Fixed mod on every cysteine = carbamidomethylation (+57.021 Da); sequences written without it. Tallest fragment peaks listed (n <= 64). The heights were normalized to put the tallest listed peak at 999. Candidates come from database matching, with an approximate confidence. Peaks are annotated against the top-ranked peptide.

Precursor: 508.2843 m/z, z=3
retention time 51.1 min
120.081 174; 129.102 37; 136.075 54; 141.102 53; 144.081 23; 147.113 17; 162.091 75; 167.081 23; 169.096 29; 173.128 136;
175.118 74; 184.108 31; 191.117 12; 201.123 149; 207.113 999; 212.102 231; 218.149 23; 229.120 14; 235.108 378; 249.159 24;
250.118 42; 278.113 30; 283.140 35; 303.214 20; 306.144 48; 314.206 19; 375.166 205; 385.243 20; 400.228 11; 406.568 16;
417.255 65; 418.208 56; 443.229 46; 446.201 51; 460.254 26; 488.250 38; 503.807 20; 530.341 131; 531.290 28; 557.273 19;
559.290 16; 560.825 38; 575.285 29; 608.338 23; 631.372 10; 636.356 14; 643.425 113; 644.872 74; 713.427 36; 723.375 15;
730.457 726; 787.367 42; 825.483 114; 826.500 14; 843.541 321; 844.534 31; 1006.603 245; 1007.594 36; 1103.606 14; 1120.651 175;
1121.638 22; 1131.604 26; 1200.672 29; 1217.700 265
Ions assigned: y1 +R = 175.118, y2 +K = 303.214, y3 +N = 417.255, y4 +I = 530.341, y5 +I = 643.425, y6 +S = 730.457, y7 +I = 843.541, y8 +Y = 1006.603, y8^2 = 503.807, y9 +N = 1120.651, y9^2 = 560.825, y10 +P = 1217.700, y10^3 = 406.568, y11^2 +A = 644.872, b2 +SF = 235.108, b3 +A = 306.144, y3-17 = 400.228, y6-17 = 713.427, y10-17 = 1200.672, y11-17^2 = 636.356, a2 = 207.113, internal AP-28 = 141.102, internal AP = 169.096, internal IS-28 = 173.128, internal PN-28 = 184.108, internal IS = 201.123, internal PN = 212.102, internal NY-28 = 250.118, internal NY = 278.113, internal APN = 283.140, internal ISI = 314.206, internal PNY = 375.166, internal APNY = 446.201, internal PNYI = 488.250, internal PNYIS = 575.285, immonium F = 120.081, immonium Y = 136.075
Interpretation: SFAPNYISIINKR
ID confidence: 99%
PTMs: none
Elemental formula: C70H111N19O19
Monoisotopic mass: 1521.8304 Da
Precursor mass error: +0.5 ppm
Backbone bonds with an ion: 11 of 12
Species: Sordaria macrospora
Order not fixed by the main ion series: S1-F2

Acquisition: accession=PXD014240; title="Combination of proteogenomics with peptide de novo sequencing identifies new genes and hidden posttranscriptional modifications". The biological material was derived from Sordaria macrospora. Conditions of this sample: strain: R19027 (wild type); genotype: wild type; genome: PRJNA391581; material: mycelium; time: 7 days; medium: BMM liquid medium; method: trypsin digestion, pH 8. Protease: trypsin.